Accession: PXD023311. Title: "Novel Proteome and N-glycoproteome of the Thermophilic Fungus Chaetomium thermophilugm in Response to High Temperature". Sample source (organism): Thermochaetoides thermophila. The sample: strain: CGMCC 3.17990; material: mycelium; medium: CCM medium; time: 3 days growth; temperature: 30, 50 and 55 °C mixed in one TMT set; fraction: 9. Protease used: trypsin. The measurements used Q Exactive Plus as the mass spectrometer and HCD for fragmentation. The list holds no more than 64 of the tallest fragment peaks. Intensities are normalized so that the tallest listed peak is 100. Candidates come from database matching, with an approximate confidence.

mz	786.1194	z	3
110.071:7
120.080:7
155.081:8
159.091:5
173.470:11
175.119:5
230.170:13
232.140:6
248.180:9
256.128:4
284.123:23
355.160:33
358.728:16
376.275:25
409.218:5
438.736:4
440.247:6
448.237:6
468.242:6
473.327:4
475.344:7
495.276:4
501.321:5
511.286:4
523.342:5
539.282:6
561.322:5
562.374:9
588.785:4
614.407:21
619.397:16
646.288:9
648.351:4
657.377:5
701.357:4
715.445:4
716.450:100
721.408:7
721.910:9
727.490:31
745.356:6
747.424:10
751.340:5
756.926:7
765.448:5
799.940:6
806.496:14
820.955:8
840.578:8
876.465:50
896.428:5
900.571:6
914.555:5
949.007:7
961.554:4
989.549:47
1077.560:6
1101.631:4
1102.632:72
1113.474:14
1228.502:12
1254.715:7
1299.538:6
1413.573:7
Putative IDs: {"[TMT6plex]-W[Dioxidation]LSVEILPGEAIAPGSVK[TMT6plex]": 0.90}
Mods: a TMT 6/10/11-plex tag on the N-terminus, dioxidation on W1 and a TMT 6/10/11-plex tag on K18
Elemental formula: C103[13C]8H180N22[15N]2O31
Calculated monoisotopic mass: 2355.3455 Da
Error: -3.9 ppm
Organism: Chaetomium thermophilum
Neutral mass: 2355.336 Da
Assignments: 155.08 -> int PG; 159.09 -> immonium W; 230.17 -> whole tag; 284.12 -> int PGE; 355.16 -> int PGEA; 358.73 -> y5^2+; 376.28 -> y1; 448.24 -> b1; 468.24 -> int PGEAI; 475.34 -> y2; 539.28 -> int PGEAIA; 561.32 -> b2; 562.37 -> y3; 619.40 -> y4; 648.35 -> b3; 716.45 -> y5; 747.42 -> b4; 876.47 -> b5; 900.57 -> y7; 961.55 -> a6; 989.55 -> b6; 1102.63 -> b7; 1254.72 -> y11